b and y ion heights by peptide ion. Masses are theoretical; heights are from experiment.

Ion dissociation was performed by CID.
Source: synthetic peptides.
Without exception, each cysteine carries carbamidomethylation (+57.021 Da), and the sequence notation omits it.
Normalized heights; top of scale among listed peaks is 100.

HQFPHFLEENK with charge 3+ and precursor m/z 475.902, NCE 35
147.113 5 y1
207.100 4 b3++
260.124 3 y4++
261.156 40 y2
266.125 12 b2
324.156 83 b5++
390.198 15 y3
397.690 50 b6++
413.193 10 b3
454.232 22 b7++
458.730 24 y7++
507.256 6 y8++
510.246 9 b4
519.241 63 y4
580.790 15 y9++
583.275 100 b9++
632.325 52 y5
640.296 27 b10++
644.820 14 y10++
647.305 29 b5
779.393 51 y6
794.373 6 b6
907.457 2 b7
916.452 1 y7
1013.505 3 y8

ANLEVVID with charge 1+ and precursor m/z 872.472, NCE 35
428.214 4 b4
445.266 2 y4
527.282 25 b5
574.308 2 y5
626.351 76 b6
687.392 2 y6
739.435 100 b7
801.435 4 y7

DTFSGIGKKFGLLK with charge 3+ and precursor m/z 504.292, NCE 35
217.082 14 b2
430.302 2 y4
445.795 6 y8++
451.182 2 b4
574.364 52 y11++
577.371 6 y5
647.898 100 y12++
682.882 6 b13++
698.422 4 y13++
705.466 2 y6

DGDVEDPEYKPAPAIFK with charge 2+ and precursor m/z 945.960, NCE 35
288.083 3 b3
294.181 3 y2
387.151 5 b4
407.265 2 y3
478.302 2 y4
516.194 5 b5
517.805 5 y9++
575.355 13 y5
631.221 59 b6
646.392 2 y6
688.366 8 y12++
742.831 3 b14++
743.445 44 y7
752.888 7 y13++
799.373 4 b15++
802.422 26 y14++
857.316 10 b8
859.935 3 y15++
871.540 17 y8
872.907 9 b16++
888.446 49 y16++
1020.379 14 b9
1034.603 18 y9
1148.474 4 b10
1163.646 2 y10
1260.699 100 y11
1316.564 7 b12
1375.726 13 y12
1484.654 2 b14
1504.768 4 y13
1597.738 8 b15
1744.807 2 b16

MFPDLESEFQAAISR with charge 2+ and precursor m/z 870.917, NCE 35
262.151 1 y2
375.235 3 y3
446.272 3 y4
517.309 5 y5
604.280 3 b5
645.368 4 y6
731.862 100 y13++
733.323 15 b6
792.436 6 y7
820.355 1 b7
921.479 3 y8
949.397 3 b8
1008.511 9 y9
1096.466 2 b9
1137.553 6 y10
1224.524 3 b10
1250.638 2 y11
1295.561 2 b11
1366.598 4 b12
1462.717 4 y13
1479.682 4 b13

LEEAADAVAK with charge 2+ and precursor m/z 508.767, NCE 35
218.150 3 y2
243.134 43 b2
317.218 2 y3
372.177 10 b3
387.703 1 y8++
388.255 5 y4
443.214 12 b4
452.225 4 y9++
503.282 7 y5
574.320 18 y6
629.278 2 b6
645.357 25 y7
774.399 100 y8
799.383 3 b8
870.420 2 b9
903.442 4 y9

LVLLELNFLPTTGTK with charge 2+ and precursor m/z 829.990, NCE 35
305.182 2 y3
326.244 4 b3
406.230 3 y4
439.328 3 b4
507.277 1 y5
568.370 8 b5
604.330 100 y6
667.372 2 y12++
681.455 11 b6
717.414 35 y7
723.914 11 y13++
795.497 6 b7
864.483 18 y8
942.566 27 b8
978.525 23 y9
1055.650 51 b9
1091.609 17 y10
1220.652 14 y11
1253.750 2 b11
1333.736 4 y12
1354.798 2 b12
1512.867 1 b14

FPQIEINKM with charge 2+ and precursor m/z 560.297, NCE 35
245.128 8 b2
278.153 8 y2
373.187 8 b3
374.207 2 y6++
392.196 14 y3
438.236 7 y7++
485.771 14 b8++
486.271 100 b4
505.280 18 y4
615.314 23 b5
634.323 24 y5
728.398 19 b6
747.407 26 y6
842.441 20 b7
875.466 24 y7
970.536 16 b8
972.518 5 y8

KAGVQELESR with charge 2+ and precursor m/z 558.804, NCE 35
175.119 2 y1
200.139 5 b2
262.151 82 y2
356.229 12 b4
381.193 1 y6++
391.194 10 y3
459.238 1 y8++
484.288 3 b5
494.757 2 y9++
504.278 26 y4
613.330 11 b6
633.320 27 y5
726.414 7 b7
761.379 62 y6
855.457 82 b8
860.447 9 y7
917.469 78 y8
942.489 5 b9
988.506 100 y9

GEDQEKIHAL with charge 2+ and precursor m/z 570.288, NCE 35
187.071 5 b2
203.139 6 y2
302.098 5 b3
340.198 19 y3
419.743 6 y7++
430.157 3 b4
453.282 8 y4
469.222 85 b8++
477.256 58 y8++
504.741 100 b9++
541.777 5 y9++
559.199 7 b5
581.377 14 y5
687.294 3 b6
710.420 13 y6
800.378 21 b7
838.478 3 y7
937.437 14 b8
953.505 6 y8

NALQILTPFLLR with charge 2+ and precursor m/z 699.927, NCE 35
186.087 1 b2
288.203 4 y2
299.171 20 b3
401.287 3 y3
427.230 14 b4
430.274 2 y7++
486.816 3 y8++
540.314 44 b5
548.355 3 y4
550.845 8 y9++
607.387 12 y10++
642.906 6 y11++
645.408 82 y5
653.398 60 b6
746.456 100 y6
754.446 50 b7
851.499 2 b8
859.540 91 y7
972.624 49 y8
998.567 2 b9
1100.683 35 y9
1111.651 5 b10
1213.767 2 y10
1224.735 7 b11

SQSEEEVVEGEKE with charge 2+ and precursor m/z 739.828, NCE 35
216.098 8 b2
276.155 23 y2
303.130 3 b3
345.669 4 y6++
405.198 4 y3
432.173 5 b4
462.219 53 y4
561.215 10 b5
588.767 2 y10++
591.262 89 y5
632.283 5 y11++
666.302 29 b12++
690.258 78 b6
696.312 7 y12++
789.326 59 b7
888.395 51 b8
918.441 38 y8
1017.437 43 b9
1047.484 35 y9
1074.459 9 b10
1176.527 22 y10
1203.501 61 b11
1263.559 100 y11
1331.596 3 b12